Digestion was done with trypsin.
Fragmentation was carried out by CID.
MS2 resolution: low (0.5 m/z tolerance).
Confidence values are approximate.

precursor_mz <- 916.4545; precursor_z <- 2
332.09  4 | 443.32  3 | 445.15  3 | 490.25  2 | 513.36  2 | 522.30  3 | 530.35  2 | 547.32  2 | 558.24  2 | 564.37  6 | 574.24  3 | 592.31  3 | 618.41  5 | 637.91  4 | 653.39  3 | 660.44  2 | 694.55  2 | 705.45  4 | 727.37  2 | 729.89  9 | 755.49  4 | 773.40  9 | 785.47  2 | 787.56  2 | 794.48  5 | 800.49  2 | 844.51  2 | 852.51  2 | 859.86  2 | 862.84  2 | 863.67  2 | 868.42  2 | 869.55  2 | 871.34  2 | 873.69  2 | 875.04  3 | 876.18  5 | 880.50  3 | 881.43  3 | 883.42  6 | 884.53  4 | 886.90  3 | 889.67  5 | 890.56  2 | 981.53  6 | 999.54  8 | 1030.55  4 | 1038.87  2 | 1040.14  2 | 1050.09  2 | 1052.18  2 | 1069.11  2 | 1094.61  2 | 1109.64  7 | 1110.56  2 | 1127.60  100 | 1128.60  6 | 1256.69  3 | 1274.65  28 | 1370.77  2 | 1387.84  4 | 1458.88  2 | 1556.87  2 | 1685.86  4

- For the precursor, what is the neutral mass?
  Result 1830.894 Da; calc: (m/z − 1.00728) × 2.

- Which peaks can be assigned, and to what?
  y4 (618.41) | y6 (844.51) | y8 (1030.55) | y9 (1127.60) | y9 2+ (564.37) | y10 (1274.65) | y10 2+ (637.91) | y11 (1387.84) | y11 2+ (694.55) | y12 2+ (729.89) | y13 2+ (794.48) | b5 (558.24) | b6 (705.45) | b13 (1556.87) | b14 (1685.86) | y7-H2O (883.42) | y9-H2O (1109.64) | y10-H2O (1256.69) | a5 (530.35) | y9 isotope (1128.60)

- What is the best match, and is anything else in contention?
  * LMEALFPEGPERWEK: near certain

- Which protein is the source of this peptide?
  Rho guanine nucleotide exchange factor 2 (Arhgef2, Q60875, Mus musculus), residues 761 to 775; it is shared, with other genes numbering 1.

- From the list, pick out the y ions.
  y4, y6, y8, y9, y10, y11, y12 and y13.

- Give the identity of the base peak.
  The peak at m/z 1127.60 is the ion y9, which here means the last 9 residues (PEGPERWEK), charge 1+.

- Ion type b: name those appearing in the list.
  b5, b6, b13 and b14.